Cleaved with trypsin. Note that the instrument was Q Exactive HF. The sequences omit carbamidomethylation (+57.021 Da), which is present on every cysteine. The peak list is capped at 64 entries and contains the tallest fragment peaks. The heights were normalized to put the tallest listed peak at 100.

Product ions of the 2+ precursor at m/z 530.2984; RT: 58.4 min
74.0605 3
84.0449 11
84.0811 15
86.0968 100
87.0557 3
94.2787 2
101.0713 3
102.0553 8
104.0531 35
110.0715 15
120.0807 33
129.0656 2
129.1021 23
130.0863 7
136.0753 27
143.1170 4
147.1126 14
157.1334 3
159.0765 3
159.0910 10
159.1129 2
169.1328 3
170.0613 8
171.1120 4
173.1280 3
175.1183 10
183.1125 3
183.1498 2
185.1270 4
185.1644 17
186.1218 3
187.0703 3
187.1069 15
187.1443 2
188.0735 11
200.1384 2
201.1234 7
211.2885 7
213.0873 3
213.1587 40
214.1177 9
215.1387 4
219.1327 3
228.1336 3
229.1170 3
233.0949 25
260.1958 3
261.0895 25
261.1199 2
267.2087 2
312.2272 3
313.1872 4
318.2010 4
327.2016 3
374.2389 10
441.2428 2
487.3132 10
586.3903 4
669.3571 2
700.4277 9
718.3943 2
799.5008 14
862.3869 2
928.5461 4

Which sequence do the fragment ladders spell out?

Neutral precursor mass: 1058.582 Da, from m/z 530.2984 at charge 2+.

With water plus a proton (19.018) as the starting point, the y ladder from the C-terminus reads:
y1 147.1126: +128.0948 = K
y2 260.1958: +113.0832 = L/I
y3 374.2389: +114.0431 = N
y5 586.3903: +212.1514 = possibly L/I + V (order not shown)
y6 700.4277: +114.0374 = N
y7 799.5008: +99.0731 = V
y8 928.5461: +129.0453 = E
From the end of the y ladder to the whole peptide (MH+): 131.04 = M

Partial sequence: MEVN[212.1514 Da]NLK. Each L may be isoleucine.

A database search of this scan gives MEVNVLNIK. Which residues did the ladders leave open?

VL accounts for the 212.1514 gap (calc. 212.152).
Calculated mass 1058.579 Da; observed 1058.582 Da.

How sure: secure, 99%
Matched peaks: 147.1126 [y1+], 260.1958 [y2+], 374.2389 [y3+], 586.3903 [y5+], 700.4277 [y6+], 799.5008 [y7+], 928.5461 [y8+], 261.0895 [b2+], 129.1021 [y1-H2O+], 130.0863 [y1-NH3+], 233.0949 [a2+], 185.1644 [internal VL-CO], 186.1218 [internal VN-CO], 200.1384 [internal LN-CO], 201.1234 [internal EV-CO], 213.1587 [internal VL], 214.1177 [internal VN], 228.1336 [internal LN], 229.1170 [internal EV], 313.1872 [internal VNV], 327.2016 [internal NVL], 441.2428 [internal NVLN], 84.0449 [imm E-H2O], 84.0811 [imm K-NH3], 86.0968 [imm L/I], 87.0557 [imm N], 102.0553 [imm E], 104.0531 [imm M]